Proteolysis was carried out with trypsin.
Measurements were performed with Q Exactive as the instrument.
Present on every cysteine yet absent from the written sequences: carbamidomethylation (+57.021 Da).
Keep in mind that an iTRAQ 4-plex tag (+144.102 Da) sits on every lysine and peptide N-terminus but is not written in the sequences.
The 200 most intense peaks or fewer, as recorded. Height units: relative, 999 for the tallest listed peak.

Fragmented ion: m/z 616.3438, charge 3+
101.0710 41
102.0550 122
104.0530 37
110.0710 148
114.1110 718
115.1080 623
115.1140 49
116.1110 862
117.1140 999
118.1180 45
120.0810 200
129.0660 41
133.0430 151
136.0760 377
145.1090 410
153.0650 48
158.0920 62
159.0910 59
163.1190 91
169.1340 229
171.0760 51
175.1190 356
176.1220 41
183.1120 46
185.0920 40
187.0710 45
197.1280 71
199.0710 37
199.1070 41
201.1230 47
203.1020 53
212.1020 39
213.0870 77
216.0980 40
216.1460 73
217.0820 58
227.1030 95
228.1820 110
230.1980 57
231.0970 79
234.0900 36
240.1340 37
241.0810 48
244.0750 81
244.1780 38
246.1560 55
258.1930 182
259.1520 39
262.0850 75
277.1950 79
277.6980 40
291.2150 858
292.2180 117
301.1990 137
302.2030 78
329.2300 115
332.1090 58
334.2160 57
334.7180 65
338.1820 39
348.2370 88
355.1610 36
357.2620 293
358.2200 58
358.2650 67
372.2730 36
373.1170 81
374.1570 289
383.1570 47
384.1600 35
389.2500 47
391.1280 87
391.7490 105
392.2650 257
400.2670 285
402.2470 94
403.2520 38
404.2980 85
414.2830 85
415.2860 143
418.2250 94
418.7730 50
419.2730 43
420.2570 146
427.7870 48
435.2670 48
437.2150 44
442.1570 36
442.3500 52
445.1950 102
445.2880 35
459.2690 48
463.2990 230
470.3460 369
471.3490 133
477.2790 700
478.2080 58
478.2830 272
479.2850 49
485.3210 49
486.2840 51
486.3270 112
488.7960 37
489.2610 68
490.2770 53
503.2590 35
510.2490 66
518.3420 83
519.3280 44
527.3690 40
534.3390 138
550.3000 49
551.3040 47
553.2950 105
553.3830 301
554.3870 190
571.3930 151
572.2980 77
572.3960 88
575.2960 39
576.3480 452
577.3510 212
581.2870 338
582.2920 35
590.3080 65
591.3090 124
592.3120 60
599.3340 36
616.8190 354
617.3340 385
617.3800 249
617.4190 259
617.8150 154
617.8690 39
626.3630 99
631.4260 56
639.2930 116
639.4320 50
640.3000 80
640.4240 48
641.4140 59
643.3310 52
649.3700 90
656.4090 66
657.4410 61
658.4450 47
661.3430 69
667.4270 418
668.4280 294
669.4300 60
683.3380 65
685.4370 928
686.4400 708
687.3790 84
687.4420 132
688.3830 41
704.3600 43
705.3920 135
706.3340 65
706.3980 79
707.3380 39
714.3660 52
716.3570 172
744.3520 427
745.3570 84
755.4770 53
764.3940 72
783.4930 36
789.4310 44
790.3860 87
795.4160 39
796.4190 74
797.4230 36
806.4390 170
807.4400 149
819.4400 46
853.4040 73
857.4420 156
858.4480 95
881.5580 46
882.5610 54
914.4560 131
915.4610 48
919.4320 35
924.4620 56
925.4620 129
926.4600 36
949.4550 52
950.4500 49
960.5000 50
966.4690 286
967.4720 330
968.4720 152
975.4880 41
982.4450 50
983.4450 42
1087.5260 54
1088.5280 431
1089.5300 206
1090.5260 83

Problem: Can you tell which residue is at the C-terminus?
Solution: It is lysine (K).

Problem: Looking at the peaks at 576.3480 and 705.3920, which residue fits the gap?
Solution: The gap comes to 129.0440. The residue that fits is glutamate (E), residue mass 129.0426.

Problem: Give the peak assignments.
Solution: 291.2150 -> y1 +K | 420.2570 -> y2 +E | 477.2790 -> y3 +G | 576.3480 -> y4 +V | 705.3920 -> y5 +E | 806.4390 -> y6 +T | 966.4690 -> y7 +C | 795.4160 -> y13 2+ | 258.1930 -> b1 +I | 357.2620 -> b2 +V | 470.3460 -> b3 +L | 571.3930 -> b4 +T | 685.4370 -> b5 +N | 881.5580 -> b7 +PV | 402.2470 -> y2-H2O | 459.2690 -> y3-H2O | 687.3790 -> y5-H2O | 553.3830 -> b4-H2O | 667.4270 -> b5-H2O | 230.1980 -> a1 | 442.3500 -> a3 | 657.4410 -> a5 | 373.1170 -> int(CTE-H2O) | 391.1280 -> int(CTE) | 102.0550 -> immonium E | 133.0430 -> immonium C(cam) | 145.1090 -> cleaved tag | 114.1110 -> tag reporter | 115.1080 -> tag reporter | 115.1140 -> tag reporter | 116.1110 -> tag reporter | 117.1140 -> tag reporter | 118.1180 -> tag reporter isotope | 292.2180 -> y1 isotope | 358.2650 -> b2 isotope | 403.2520 -> y2-H2O isotope | 471.3490 -> b3 isotope | 478.2830 -> y3 isotope | 479.2850 -> y3 2nd isotope | 554.3870 -> b4-H2O isotope | 572.3960 -> b4 isotope | 577.3510 -> y4 isotope | 658.4450 -> a5 isotope | 668.4280 -> b5-H2O isotope | 669.4300 -> b5-H2O 2nd isotope | 686.4400 -> b5 isotope | 687.4420 -> b5 2nd isotope | 688.3830 -> y5-H2O isotope | 706.3980 -> y5 isotope | 807.4400 -> y6 isotope | 967.4720 -> y7 isotope | 968.4720 -> y7 2nd isotope

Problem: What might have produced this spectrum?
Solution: IVLTNPVCTEVGEK 0.99